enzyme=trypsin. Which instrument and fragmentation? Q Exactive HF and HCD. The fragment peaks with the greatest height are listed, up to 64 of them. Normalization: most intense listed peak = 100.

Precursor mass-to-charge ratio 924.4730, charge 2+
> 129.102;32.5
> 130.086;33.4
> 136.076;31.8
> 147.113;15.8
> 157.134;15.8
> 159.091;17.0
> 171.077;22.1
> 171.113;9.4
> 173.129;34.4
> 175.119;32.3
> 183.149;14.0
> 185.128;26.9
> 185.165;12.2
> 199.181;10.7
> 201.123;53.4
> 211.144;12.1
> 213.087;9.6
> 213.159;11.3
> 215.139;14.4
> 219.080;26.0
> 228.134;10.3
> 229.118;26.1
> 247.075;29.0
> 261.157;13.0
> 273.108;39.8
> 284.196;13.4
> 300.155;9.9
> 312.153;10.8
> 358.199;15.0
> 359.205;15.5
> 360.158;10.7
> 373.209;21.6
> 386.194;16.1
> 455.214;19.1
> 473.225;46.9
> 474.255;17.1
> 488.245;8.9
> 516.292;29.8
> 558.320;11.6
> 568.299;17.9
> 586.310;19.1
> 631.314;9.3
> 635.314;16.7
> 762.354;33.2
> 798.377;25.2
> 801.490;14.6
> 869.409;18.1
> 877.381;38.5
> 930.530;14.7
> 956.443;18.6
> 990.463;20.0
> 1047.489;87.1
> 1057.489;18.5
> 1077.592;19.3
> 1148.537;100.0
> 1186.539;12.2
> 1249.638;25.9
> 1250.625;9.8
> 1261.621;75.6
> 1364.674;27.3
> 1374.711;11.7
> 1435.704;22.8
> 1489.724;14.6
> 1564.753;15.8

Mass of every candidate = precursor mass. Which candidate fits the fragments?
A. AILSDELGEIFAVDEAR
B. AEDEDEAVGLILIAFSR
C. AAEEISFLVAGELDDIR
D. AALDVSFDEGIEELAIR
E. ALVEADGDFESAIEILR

E, sequence ALVEADGDFESAIEILR. Matches among the b and y ions: 2 for A, 1 for B, 1 for C, 2 for D and 10 for E.

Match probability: 0.99
Assigned peaks: 157.13 (a2); 175.12 (y1); 185.13 (b2); 284.20 (b3); 801.49 (y7); 930.53 (y8); 1077.59 (y9); 1249.64 (y11); 1364.67 (y12); 1435.70 (y13); 1564.75 (y14)